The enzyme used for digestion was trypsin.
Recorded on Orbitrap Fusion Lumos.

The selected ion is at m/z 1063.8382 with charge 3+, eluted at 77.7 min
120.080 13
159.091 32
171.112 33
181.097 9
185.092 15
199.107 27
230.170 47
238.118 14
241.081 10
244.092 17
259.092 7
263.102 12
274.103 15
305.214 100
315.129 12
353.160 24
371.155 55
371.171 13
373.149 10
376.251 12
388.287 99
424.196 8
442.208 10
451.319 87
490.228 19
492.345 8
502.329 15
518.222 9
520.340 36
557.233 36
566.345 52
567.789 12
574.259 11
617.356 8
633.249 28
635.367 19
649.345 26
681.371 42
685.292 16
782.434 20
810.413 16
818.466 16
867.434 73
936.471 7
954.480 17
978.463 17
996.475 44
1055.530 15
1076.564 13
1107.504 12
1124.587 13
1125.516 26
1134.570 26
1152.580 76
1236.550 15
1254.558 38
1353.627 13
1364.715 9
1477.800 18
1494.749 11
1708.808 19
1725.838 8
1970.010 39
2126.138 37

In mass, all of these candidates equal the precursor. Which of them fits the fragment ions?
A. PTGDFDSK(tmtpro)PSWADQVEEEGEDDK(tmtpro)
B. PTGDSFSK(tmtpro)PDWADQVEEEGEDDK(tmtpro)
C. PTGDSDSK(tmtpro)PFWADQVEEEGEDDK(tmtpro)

A. b and y ions matched: 15 for A, 13 for B and 12 for C.

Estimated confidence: 0.99
Matched peaks:
120.080,imm F
159.091,imm W
171.112,a2
181.097,b2-H2O
185.092,PS internal
199.107,b2
238.118,b3-H2O
241.081,EE-H2O internal
244.092,DQ internal
259.092,EE internal
263.102,DF internal
274.103,TGD internal
305.214,intact tag
315.129,ADQ internal
353.160,PSW-H2O internal
371.155,b4
371.171,PSW internal
373.149,WAD internal
442.208,PSWA internal
451.319,y1
490.228,y6-NH3++
492.345,SK(tmtpro)-CO internal
502.329,SK(tmtpro)-H2O internal
518.222,b5
520.340,SK(tmtpro) internal
557.233,PSWAD internal
566.345,y2
567.789,b8-H2O++
617.356,DSK(tmtpro)-H2O internal
633.249,b6
635.367,DSK(tmtpro) internal
681.371,y3
685.292,PSWADQ internal
782.434,FDSK(tmtpro) internal
810.413,y4
867.434,y5
978.463,y6-H2O
996.475,y6
1107.504,y7-H2O
1124.587,a8
1125.516,y7
1134.570,b8-H2O
1152.580,b8
1236.550,y8-H2O
1254.558,y8
1353.627,y9
1708.808,b13